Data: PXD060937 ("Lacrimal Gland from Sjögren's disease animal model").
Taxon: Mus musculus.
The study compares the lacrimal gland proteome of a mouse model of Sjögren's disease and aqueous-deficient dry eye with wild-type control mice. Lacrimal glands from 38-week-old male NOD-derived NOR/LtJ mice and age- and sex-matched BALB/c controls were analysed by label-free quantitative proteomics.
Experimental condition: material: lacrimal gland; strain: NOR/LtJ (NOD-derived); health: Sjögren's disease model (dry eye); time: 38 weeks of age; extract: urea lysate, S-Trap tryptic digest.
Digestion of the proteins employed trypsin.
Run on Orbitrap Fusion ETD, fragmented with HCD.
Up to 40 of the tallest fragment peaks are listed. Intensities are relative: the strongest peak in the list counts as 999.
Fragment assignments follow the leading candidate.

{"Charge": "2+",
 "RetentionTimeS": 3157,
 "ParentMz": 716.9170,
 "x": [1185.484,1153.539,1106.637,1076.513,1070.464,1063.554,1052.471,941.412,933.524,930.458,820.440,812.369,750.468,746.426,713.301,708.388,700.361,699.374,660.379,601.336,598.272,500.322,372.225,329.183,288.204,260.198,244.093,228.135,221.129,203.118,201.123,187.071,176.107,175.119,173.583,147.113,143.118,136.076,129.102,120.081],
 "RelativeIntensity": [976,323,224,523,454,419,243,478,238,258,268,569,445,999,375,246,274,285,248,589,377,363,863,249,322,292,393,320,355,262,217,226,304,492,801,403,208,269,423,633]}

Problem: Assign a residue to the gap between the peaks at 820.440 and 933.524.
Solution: Gap of 113.084 observed, consistent with residue mass 113.084 for leucine or isoleucine (L/I).

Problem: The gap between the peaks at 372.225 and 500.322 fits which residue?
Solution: Gap: 128.097 | Match: lysine (K) | Residue mass: 128.095

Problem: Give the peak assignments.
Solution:
147.113,y1 +K
372.225,y4 +PGA
500.322,y5 +K
750.468,y7 +HI
1106.637,y10 +DQI
660.379,y13^2+ +GGV
228.135,b3 +LGG
820.440,b8
933.524,b9 +I
129.102,y1-18
201.123,y2-17
143.118,a2

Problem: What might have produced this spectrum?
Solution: LGGVDQIHIKPGAK - 99%

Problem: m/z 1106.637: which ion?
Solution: That peak, m/z 1106.637, is y10: the last 10 residues (DQIHIKPGAK), charge 1+.

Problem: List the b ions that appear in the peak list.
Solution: b3, b8 and b9.

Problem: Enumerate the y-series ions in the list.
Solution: y1, y4, y5, y7, y10 and y13.